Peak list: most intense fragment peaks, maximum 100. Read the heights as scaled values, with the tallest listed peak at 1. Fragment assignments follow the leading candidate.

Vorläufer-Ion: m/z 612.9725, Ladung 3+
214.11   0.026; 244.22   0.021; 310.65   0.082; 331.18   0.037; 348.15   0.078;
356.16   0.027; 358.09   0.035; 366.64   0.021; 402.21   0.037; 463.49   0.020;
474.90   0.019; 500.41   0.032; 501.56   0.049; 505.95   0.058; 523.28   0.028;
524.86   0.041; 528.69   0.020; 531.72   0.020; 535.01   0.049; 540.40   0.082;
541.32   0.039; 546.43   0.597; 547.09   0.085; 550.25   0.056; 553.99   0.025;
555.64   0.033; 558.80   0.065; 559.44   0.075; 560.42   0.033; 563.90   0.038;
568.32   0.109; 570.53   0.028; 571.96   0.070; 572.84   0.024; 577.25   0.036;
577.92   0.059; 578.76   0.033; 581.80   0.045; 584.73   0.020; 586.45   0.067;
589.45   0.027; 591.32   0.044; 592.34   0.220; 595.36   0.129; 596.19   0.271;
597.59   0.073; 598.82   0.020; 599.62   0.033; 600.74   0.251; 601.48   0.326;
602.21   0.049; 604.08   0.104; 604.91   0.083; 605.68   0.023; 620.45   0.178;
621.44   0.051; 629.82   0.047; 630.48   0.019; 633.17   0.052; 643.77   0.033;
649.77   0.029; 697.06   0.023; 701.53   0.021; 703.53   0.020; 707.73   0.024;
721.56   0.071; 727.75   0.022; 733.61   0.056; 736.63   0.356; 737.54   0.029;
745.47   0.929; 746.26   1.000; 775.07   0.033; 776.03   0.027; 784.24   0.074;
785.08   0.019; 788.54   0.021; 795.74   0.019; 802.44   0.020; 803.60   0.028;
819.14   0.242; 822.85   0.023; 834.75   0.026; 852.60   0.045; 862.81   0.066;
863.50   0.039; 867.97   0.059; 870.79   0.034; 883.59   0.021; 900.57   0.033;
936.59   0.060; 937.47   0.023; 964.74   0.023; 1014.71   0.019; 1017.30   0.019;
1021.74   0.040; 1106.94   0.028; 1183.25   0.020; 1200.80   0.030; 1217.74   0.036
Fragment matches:
523.28 → y4
620.45 → y5
310.65 → y5^2
721.56 → y6
936.59 → y8
589.45 → y11^2
745.47 → y14^2
819.14 → y15^2
546.43 → y15^3
348.15 → b3
802.44 → b8
1217.74 → b12
736.63 → y14-18^2
540.40 → y15-18^3
621.44 → y5+i
937.47 → y8+i
Peptide matches: {"LSM[Oxidation]PQSAAVNTTPPHNR": "confident, 99%"}
Modified residues: oxidation on M3 | Elemental formula: C76H125N25O26S | Calculated monoisotopic mass: 1835.8948 Da | Intensity explained: 35% | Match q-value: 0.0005 | Precursor neutral mass: 1835.896 Da | Order not fixed by the main ion series: L1-S2, P4-S6, N10-T11, P14-R17

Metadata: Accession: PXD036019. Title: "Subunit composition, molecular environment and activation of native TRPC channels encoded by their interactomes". Species listed for the study: Mus musculus and Rattus norvegicus. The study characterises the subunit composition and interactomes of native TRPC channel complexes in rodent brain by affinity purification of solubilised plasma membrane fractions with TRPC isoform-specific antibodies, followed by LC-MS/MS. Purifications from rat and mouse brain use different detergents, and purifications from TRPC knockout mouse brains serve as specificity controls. The sample: material: brain plasma membrane-enriched fraction; genotype: wild type; extract: solubilised in ComplexioLyte CL-47. Digestion of the proteins employed trypsin. Expect fragment mass errors of up to 0.5 m/z.